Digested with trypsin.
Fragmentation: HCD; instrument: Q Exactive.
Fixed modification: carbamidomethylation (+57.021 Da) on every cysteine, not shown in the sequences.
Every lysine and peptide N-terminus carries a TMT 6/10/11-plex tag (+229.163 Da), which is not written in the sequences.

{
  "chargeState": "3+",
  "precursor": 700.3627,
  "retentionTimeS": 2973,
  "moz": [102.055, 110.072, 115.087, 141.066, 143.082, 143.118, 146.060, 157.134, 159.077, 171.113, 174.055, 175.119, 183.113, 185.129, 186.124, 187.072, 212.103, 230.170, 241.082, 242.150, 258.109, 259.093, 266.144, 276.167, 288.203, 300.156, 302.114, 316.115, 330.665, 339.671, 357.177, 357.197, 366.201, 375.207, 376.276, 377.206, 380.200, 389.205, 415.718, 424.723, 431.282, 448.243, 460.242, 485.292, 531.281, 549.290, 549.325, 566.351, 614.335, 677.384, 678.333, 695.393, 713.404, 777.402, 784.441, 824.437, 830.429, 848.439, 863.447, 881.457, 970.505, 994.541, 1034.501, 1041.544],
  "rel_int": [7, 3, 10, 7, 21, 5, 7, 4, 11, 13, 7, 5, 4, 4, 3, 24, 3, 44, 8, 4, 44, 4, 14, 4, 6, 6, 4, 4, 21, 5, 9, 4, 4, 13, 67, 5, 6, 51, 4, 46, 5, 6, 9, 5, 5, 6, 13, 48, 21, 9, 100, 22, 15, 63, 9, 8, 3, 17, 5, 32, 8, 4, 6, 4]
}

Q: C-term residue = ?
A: It is lysine (K).

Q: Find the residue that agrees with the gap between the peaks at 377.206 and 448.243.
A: The step is 71.037; alanine (A) has residue mass 71.037 and matches it.

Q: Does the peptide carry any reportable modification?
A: Yes, it carries oxidation on M1 and oxidation to kynurenine on W14.

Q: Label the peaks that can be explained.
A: 376.276: y1 +K; 566.351: y2 +W[Trp->Kynurenin]; 695.393: y3 +E; 824.437: y4 +E; 881.457: y5 +G; 994.541: y6 +L; 377.206: b1 +M[Oxidation]; 448.243: b2 +A; 549.290: b3 +T; 678.333: b4 +E; 777.402: b5 +V; 848.439: b6 +A; 1034.501: b8 +AD; 549.325: y2-NH3; 677.384: y3-H2O; 863.447: y5-H2O; 485.292: b3-CH4SO; 531.281: b3-H2O; 614.335: b4-CH4SO; 713.404: b5-CH4SO; 784.441: b6-CH4SO; 830.429: b6-H2O; 970.505: b8-CH4SO; 1041.544: b9-CH4SO; 115.087: internal AA-CO; 143.082: internal AA; 143.118: internal VA-CO; 157.134: internal AL-CO; 159.077: internal AD-CO; 171.113: internal VA; 185.129: internal AL; 187.072: internal AD; 241.082: internal EE-H2O; 242.150: internal VAA; 258.109: internal AAD; 259.093: internal EE; 300.156: internal EVA; 316.115: internal GEE; 357.177: internal VAAD; 102.055: Imm-E; 230.170: cleaved tag

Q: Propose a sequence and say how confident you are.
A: M[Oxidation]ATEVAADALGEEW[Trp->Kynurenin]K
Match probability: 90%
Next best: none